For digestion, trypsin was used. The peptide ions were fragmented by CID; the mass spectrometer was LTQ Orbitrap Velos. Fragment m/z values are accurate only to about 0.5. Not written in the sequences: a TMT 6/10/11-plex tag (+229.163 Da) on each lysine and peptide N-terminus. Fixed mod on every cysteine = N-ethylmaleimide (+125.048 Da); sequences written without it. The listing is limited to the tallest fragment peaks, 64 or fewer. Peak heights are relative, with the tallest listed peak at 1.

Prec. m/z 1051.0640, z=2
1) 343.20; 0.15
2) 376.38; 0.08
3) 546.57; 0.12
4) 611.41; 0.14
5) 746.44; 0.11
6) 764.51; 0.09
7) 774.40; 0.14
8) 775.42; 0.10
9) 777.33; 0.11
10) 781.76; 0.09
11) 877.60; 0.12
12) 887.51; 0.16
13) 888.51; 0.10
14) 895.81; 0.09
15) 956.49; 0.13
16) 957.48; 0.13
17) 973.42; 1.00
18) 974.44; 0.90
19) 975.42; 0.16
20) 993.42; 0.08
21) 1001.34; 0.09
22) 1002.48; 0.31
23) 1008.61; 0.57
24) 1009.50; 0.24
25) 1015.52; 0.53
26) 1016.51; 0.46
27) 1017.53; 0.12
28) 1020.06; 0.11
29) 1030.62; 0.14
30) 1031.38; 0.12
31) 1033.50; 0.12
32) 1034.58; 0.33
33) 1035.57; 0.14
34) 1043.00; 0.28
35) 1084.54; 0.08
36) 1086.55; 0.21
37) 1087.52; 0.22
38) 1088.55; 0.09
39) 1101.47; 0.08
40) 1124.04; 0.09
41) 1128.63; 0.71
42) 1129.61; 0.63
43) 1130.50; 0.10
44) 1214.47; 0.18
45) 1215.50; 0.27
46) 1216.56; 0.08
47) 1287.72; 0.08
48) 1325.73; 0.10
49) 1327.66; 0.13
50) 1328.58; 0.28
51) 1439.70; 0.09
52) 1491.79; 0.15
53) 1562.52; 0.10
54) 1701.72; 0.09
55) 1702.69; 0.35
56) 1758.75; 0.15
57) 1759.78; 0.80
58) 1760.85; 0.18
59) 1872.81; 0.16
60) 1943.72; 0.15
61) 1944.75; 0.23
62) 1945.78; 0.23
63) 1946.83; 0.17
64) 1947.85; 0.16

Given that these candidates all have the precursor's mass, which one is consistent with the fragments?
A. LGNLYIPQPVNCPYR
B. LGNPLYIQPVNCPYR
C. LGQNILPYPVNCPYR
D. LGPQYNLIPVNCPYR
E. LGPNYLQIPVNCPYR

Option E, LGPNYLQIPVNCPYR. Count of matched b and y ions: 7 for A, 10 for B, 6 for C, 8 for D and 13 for E.

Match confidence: 0.99
What each peak is:
ion	m/z
b1	343.20
b4	611.41
a5	746.44
b5	774.40
y5	777.33
b6	887.51
b6 isotope	888.51
y7-NH3	956.49
y7	973.42
b7	1015.52
y8	1086.55
b8	1128.63
b8 isotope	1129.61
y9	1214.47
y10	1327.66
y13	1701.72
y14	1758.75